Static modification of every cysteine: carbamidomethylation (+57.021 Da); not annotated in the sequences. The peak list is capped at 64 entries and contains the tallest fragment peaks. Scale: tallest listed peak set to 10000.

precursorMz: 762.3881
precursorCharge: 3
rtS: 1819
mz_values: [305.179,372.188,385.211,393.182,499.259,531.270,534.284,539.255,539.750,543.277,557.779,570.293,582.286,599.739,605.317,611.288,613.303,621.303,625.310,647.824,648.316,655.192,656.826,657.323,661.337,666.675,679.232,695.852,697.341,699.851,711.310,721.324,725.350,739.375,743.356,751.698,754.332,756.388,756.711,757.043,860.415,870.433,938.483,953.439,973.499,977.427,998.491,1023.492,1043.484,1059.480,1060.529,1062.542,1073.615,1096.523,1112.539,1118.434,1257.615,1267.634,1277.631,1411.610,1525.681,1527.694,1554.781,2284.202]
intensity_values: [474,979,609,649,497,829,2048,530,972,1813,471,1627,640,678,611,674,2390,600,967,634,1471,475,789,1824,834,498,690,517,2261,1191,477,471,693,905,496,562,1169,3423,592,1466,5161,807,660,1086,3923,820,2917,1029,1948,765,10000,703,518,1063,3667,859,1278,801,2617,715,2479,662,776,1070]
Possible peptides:
1) KQDPTSVNQNLSLYYTQSAK: confident, 99%
Modifications: none
Formula: C99H157N27O35
Monoisotopic mass: 2284.1335 Da
Precursor mass error: +3.9 ppm
Share of listed intensity explained: 60%
Backbone bonds with an ion: 13 of 19
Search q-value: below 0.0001
Source protein: Hypothetical lipoprotein (Fjoh_1485, A5FJV5)
Position in protein: 434-453
Protein's organism: Flavobacterium johnsoniae
Precursor neutral mass: 2284.142 Da
Ion assignments:
305.18	y3+
372.19	b3+
385.21	int(PTSV)
534.28	y5+
570.29	b5+
613.30	b11++
647.82	b12-H2O++
648.32	b12-NH3++
656.83	b12++
657.32	b6+
697.34	y6+
699.85	y12-NH3++
739.38	b7-NH3+
756.39	b7+
756.71	precursor-NH3+++
757.04	precursor-NH3+++ isotope
860.42	y7+
870.43	b8+
973.50	y8+
998.49	b9+
1043.48	y9-NH3+
1060.53	y9+
1112.54	b10+

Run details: Sampled organism(s): Flavobacterium johnsoniae. The digesting enzyme was trypsin. Mass spectrometer: timsTOF Pro.